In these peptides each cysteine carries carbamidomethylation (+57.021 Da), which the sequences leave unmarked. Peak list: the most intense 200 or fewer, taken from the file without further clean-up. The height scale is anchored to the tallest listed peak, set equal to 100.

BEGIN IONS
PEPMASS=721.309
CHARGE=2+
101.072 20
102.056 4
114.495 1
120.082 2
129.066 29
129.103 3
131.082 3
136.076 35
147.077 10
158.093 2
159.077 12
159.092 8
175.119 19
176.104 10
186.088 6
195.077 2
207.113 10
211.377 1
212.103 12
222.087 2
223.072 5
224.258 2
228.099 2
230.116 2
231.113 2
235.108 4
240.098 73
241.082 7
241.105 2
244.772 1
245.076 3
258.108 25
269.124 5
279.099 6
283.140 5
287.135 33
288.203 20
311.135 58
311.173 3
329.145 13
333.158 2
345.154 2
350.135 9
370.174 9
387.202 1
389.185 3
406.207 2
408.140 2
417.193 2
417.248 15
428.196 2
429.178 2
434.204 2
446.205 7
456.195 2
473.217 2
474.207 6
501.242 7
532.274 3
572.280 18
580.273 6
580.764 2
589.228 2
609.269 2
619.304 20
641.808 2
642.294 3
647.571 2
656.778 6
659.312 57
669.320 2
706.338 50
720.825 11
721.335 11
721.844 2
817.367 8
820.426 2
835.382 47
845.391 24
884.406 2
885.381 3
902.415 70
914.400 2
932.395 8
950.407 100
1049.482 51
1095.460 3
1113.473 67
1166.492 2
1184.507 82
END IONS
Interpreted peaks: 175.12 y1 | 288.20 y2 | 417.25 y3 | 532.27 y4 | 619.30 y5 | 706.34 y6 | 835.38 y7 | 950.41 y8 | 1113.47 y9 | 1184.51 y10 | 656.78 y11++ | 258.11 b2 | 329.15 b3 | 158.09 y1-NH3 | 345.15 y6-NH3++ | 817.37 y7-H2O | 932.40 y8-H2O | 1095.46 y9-H2O | 1166.49 y10-H2O | 240.10 b2-H2O | 241.08 b2-NH3 | 311.14 b3-H2O | 589.23 b5-H2O | 102.06 a1 | 230.12 a2 | 207.11 internal AY-CO | 235.11 internal AY | 245.08 internal DE | 279.10 internal YD | 350.14 internal AYD | 408.14 internal YDE | 101.07 Q immonium | 136.08 Y immonium
Suggested sequence: EQAYDESSDEIR [99%]
Chemical formula: C58H88N16O27 | Calculated monoisotopic mass: 1440.6005 Da | Cleavages seen: 11 of 11 | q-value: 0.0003 | Source protein: Dolichyl-phosphate-mannose--protein mannosyltransferase (SMACR_02375, A0A8S8ZR10) | Residues: 400-411 | Species: Sordaria macrospora | Residues whose order the peaks leave open: none

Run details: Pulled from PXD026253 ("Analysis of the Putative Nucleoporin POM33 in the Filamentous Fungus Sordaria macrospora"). The biological source of the sample is Sordaria macrospora. Recorded for this sample: material: mycelium; medium: biomalt maize medium (BMM), liquid; time: 3 days growth; extract: anti-TagRFP-T pulldown, in-gel tryptic digest. The digesting enzyme was trypsin. The instrument in this experiment was Q Exactive HF. The software merged each recognised isotope cluster into one peak at charge 1.